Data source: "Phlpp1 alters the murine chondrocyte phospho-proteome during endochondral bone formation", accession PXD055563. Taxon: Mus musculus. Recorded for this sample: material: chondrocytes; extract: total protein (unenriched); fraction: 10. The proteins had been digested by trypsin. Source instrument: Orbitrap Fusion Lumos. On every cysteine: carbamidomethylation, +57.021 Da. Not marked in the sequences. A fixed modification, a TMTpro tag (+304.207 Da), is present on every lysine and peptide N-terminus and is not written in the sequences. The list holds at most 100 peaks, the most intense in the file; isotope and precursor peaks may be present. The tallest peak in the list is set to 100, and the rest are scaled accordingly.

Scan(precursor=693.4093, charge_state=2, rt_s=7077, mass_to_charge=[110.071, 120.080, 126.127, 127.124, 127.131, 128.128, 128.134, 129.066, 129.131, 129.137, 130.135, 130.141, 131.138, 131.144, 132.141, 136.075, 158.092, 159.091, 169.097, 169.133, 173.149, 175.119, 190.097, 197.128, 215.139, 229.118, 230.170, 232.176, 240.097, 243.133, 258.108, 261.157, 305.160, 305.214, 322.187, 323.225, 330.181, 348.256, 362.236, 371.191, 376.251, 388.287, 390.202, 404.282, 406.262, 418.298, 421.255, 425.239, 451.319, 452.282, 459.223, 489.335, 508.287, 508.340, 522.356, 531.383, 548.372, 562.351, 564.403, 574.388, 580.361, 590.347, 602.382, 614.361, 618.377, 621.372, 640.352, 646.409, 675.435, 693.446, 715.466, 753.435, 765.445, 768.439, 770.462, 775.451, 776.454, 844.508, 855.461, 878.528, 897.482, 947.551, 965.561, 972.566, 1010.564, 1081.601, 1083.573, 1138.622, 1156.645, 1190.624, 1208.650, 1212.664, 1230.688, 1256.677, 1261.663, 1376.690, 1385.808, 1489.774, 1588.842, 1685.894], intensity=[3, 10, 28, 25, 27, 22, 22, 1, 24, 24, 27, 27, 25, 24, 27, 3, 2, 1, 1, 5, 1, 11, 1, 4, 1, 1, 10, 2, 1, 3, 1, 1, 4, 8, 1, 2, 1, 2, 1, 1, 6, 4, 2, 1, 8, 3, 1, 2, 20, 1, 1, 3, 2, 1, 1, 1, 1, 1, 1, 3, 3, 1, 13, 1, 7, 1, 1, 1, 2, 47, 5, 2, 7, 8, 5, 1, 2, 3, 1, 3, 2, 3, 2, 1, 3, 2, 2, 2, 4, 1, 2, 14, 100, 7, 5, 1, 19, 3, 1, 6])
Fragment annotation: 120.080 is Imm-F, 126.127 is reporter, 127.124 is reporter, 127.131 is reporter, 128.128 is reporter, 128.134 is reporter, 129.131 is reporter, 129.137 is reporter, 130.135 is reporter, 130.141 is reporter, 131.138 is reporter, 131.144 is reporter, 132.141 is reporter, 158.092 is y(1)-NH3, 175.119 is y(1), 305.160 is y(2)-NH3, 305.214 is intact tag, 322.187 is y(2), 348.256 is a(1), 376.251 is b(1), 390.202 is internal IEF, 421.255 is y(3), 489.335 is b(2), 508.287 is y(4), 618.377 is b(3), 621.372 is y(5), 765.445 is b(4), 768.439 is y(6), 878.528 is b(5), 897.482 is y(7), 947.551 is b(6)-H2O, 965.561 is b(6), 1010.564 is y(8), 1385.808 is precursor
Matches:
1. AIEFLSVFR | firm, 99%
Modified residues: only the fixed ones
Precursor mass error: +0.1 ppm
Matched intensity: 55%
Bonds covered: 8 of 8
Source protein: tRNA (guanine(37)-N(1))-methyltransferase (Trmt5, Q9D0C4)
Species: Mus musculus
Observed mass: 1384.804 Da